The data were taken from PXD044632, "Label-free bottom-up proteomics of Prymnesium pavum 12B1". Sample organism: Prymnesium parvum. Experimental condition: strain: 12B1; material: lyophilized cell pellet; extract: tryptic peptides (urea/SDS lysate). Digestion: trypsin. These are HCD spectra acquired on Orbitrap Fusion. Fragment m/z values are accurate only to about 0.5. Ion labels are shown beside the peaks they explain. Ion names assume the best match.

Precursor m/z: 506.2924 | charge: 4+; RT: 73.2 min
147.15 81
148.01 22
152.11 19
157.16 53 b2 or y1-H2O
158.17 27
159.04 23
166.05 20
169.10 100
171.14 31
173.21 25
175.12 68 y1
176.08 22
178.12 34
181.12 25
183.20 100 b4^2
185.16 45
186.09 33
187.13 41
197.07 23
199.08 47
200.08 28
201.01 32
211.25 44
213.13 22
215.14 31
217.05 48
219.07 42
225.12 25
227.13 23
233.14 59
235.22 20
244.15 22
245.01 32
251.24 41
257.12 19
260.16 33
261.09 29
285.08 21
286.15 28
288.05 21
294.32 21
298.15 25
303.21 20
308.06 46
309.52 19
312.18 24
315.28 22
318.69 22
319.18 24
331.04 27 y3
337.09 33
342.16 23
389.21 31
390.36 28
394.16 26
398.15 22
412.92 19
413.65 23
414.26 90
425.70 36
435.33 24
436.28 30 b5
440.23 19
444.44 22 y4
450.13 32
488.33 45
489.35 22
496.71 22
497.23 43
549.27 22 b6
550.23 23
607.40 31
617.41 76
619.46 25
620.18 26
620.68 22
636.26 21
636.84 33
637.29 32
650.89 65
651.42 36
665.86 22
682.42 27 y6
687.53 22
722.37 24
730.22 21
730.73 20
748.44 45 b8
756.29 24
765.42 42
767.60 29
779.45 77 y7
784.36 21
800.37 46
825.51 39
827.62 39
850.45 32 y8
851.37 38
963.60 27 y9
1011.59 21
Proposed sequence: VGAHALAQPTLLAPTHLGVR
Conf.: confident, 99%
Mods: none
Bond coverage: 11 of 19
Source protein: S1 motif domain-containing protein (AB1Y20_000210, A0AB34K8C1)
Residues: 1104-1123
Species: Prymnesium parvum
Observed mass: 2021.140 Da